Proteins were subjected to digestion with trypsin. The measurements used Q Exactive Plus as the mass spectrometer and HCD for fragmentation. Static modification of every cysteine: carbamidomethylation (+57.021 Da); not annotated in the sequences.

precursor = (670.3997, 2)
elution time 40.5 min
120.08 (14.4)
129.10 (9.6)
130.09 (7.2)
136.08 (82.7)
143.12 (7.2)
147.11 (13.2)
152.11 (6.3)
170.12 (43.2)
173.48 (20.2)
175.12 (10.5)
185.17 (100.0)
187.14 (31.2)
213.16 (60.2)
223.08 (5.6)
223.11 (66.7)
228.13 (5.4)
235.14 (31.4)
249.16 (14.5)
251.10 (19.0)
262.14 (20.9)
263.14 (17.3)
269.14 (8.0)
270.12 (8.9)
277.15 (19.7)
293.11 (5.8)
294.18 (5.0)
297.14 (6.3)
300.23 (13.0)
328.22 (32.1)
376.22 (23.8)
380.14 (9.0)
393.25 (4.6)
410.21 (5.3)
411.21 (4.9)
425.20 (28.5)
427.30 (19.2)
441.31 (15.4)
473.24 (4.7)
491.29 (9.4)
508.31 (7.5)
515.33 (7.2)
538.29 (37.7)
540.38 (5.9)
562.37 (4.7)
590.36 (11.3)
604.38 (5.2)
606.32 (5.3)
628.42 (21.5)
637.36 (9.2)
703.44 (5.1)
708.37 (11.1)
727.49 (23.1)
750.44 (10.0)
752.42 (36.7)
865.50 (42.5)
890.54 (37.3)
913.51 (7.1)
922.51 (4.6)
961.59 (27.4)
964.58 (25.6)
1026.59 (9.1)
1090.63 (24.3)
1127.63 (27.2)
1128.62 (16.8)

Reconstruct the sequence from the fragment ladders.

The precursor's neutral mass is 1338.785 Da, given m/z 670.3997 and charge 2+.

We read the y series from the C-terminus, starting from water plus a proton (19.018):
y1 147.11: +128.09 = K
y2 262.14: +115.03 = D
y3 425.20: +163.06 = Y
y4 538.29: +113.09 = L/I
y 752.42: +214.13 = possibly L/I + T (order not shown)
y 865.50: +113.08 = L/I
y 1127.63: +262.13 = possibly V + Y (order not shown)
Taking the last y ion from MH+ leaves 212.16 = possibly L/I + V (order not shown)

b ladder, starting at 1.007 for a proton, read from the N-terminus:
b2 213.16: +212.15 = possibly L/I + V (order not shown)
b3 376.22: +163.06 = Y

Across the two ladders, b 376.22 to the complement of y 865.50: 99.08 = V

So far the sequence reads {212.15}YVL{214.13}LYDK, with masses in place of the unread parts. Leu and Ile weigh the same, so both are written L.

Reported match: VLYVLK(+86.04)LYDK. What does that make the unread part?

212.15 = VL (calculated 212.152)
214.13 = K(+86.04) (calculated 214.132)
Whole peptide: calculated 1338.780 Da, measured 1338.785.

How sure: 90%
Annotated peaks: 147.11 = y1 +K, 262.14 = y2 +D, 425.20 = y3 +Y, 538.29 = y4 +L, 752.42 = y5 +K(+86.04), 865.50 = y6 +L, 1127.63 = y8 +YV, 213.16 = b2 +VL, 376.22 = b3 +Y, 129.10 = y1-H2O, 130.09 = y1-NH3, 185.17 = a2, 235.14 = internal YV-CO, 249.16 = internal LY-CO, 263.14 = internal YV, 277.15 = internal LY, 300.23 = internal LK(+86.04)-CO, 328.22 = internal LK(+86.04), 441.31 = internal LK(+86.04)L, 491.29 = internal K(+86.04)LY, 540.38 = internal VLK(+86.04)L, 590.36 = internal YVLK(+86.04), 136.08 = imm Y